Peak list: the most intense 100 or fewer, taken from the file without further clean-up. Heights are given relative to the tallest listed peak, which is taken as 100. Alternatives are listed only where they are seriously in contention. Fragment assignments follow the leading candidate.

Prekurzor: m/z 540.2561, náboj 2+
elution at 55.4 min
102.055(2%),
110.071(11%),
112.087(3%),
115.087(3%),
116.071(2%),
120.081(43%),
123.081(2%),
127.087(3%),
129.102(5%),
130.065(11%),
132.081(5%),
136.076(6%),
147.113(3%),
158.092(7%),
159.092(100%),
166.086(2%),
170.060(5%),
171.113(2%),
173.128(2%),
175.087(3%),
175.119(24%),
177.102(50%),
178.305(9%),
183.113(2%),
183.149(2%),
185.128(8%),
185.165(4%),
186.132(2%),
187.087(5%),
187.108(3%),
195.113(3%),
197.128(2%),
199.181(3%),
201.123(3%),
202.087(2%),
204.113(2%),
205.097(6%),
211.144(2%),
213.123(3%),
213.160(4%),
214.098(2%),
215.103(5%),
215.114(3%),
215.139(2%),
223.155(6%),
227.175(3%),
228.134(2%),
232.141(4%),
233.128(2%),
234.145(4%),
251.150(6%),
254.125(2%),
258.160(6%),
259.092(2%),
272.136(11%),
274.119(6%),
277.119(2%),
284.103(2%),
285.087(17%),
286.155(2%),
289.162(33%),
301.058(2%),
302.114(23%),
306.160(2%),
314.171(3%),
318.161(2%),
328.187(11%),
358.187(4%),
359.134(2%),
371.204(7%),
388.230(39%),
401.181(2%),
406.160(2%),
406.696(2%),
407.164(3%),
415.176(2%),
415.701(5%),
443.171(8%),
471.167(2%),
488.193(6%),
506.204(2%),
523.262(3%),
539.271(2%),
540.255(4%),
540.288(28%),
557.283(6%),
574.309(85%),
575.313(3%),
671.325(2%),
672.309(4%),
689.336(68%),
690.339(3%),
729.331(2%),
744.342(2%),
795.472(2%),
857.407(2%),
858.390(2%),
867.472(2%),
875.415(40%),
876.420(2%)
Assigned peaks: immonium R-NH3 = 112.087, immonium F = 120.081, y1-NH3 = 158.092, immonium W = 159.092, y1 = 175.119, a2 = 177.102, b2-H2O = 187.087, b2 = 205.097, y2-NH3 = 215.114, y2 = 232.141, int. WV-CO = 258.160, y3-NH3 = 272.136, int. WD-CO = 274.119, int. WV = 286.155, y3 = 289.162, int. WD = 302.114, y4-NH3 = 371.204, y4 = 388.230, int. DWV = 401.181, b4-H2O = 488.193, b4 = 506.204, precursor++ = 540.255, y5-NH3 = 557.283, y5 = 574.309, y5 iso1 = 575.313, y6-H2O = 671.325, y6-NH3 = 672.309, y6 = 689.336, y6 iso1 = 690.339, y7-H2O = 857.407, y7-NH3 = 858.390, y7 = 875.415, y7 iso1 = 876.420
Proposed peptide: GFWDWVGGR, probability 0.99
Mods: none
Formula: C52H66N14O12
Mass error: -0.8 ppm
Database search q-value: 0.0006
Taxon: Scylla paramamosain
Cleavage: one end was not made by the enzyme

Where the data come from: Organism(s): Scylla paramamosain. Gill proteins extracted with 8 M urea and sonication, cleaned up, separated by SDS-PAGE in five fractions, in-gel trypsin digestion, fractions pooled; C18 nanoLC with 194 min gradient on Orbitrap Fusion Lumos, DDA HCD; MaxQuant LFQ. Cleaved with trypsin. Instrument and fragmentation method: Orbitrap Fusion Lumos, HCD.